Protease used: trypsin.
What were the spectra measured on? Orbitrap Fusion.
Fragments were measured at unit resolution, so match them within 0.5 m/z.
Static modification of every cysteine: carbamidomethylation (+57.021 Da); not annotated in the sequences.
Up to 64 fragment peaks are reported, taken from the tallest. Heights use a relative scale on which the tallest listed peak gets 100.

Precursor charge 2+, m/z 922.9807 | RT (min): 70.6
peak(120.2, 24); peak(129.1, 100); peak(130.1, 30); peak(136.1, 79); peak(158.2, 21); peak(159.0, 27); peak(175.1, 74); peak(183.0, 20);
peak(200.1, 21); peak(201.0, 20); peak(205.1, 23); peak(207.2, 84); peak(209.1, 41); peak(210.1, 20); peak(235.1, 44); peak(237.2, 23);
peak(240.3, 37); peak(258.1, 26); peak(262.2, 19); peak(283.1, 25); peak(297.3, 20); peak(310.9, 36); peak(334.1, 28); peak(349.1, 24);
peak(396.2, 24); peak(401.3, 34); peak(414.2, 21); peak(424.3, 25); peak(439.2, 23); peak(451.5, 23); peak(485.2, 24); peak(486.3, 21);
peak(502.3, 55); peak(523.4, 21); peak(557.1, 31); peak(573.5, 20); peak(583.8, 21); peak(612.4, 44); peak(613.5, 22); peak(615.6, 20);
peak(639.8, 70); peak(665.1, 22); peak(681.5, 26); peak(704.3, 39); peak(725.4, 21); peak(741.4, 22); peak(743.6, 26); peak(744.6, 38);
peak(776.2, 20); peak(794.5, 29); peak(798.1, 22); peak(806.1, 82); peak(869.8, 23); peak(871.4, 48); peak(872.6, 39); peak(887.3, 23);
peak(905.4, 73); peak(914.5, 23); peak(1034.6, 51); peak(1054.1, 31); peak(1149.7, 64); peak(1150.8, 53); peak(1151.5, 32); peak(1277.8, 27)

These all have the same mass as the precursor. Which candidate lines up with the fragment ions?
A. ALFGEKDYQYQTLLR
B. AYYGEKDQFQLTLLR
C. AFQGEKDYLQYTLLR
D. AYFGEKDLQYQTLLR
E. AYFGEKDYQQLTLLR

Answer: E, AYFGEKDYQQLTLLR. b and y ions that find a matching peak: 4 for A, 10 for B, 6 for C, 12 for D and 15 for E.

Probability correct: 0.99
Explained peaks: 207.2 a2, 806.1 y13^2+, 136.1 Imm-Y, 175.1 y1, 1149.7 y9, 502.3 y4, 1150.8 y9 isotope, 1034.6 y8, 871.4 y7, 235.1 b2, 401.3 y3, 1277.8 y10, 743.6 y6, 120.2 Imm-F, 439.2 b4, 158.2 y1-NH3, 615.6 y5